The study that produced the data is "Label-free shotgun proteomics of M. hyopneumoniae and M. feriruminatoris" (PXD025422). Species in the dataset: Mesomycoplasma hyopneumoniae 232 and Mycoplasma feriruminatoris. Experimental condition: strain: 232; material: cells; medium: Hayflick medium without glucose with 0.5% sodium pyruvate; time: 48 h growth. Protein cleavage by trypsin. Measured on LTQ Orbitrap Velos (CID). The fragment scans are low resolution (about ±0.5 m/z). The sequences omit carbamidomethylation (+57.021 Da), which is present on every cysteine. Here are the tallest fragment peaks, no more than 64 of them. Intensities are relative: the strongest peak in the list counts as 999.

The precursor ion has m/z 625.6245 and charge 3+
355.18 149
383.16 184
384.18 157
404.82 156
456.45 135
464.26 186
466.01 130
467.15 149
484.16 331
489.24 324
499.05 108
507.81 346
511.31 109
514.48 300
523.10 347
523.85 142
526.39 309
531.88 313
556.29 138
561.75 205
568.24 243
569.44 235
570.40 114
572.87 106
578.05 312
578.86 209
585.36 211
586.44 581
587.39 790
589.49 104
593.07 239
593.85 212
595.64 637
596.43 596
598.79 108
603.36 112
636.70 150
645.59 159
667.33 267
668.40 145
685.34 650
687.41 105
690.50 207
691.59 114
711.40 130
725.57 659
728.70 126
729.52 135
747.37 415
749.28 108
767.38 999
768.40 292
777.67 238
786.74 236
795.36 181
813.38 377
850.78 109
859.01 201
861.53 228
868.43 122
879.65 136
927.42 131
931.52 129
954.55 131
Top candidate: VGEN[+0.9840]GQVQNSNGSNSNLR
Certainty: fairly confident, 90%
Could also be: VGENGQ[+0.9840]VQNSNGSNSNLR (doubtful, 5%)
Molecular formula: C72H119N27O32 | Calculated monoisotopic mass: 1873.8514 Da | Intensity explained: 34% | Taxon: Mesomycoplasma hyopneumoniae | Precursor neutral mass: 1873.852 Da
Marked peaks under the best match: 685.34 b7; 595.64 y11++; 747.37 y7; 813.38 b8; 507.81 b10++; 489.24 y4; 531.88 y10++; 667.33 b7-H2O; 568.24 b6-H2O; 861.53 y8; 585.36 y5-H2O; 690.50 y6; 464.26 b9++; 383.16 b4-H2O; 795.36 y15++ or b8-H2O; 645.59 y12++; 668.40 b7-H2O isotope; 927.42 b9; 691.59 y6 isotope; 603.36 y5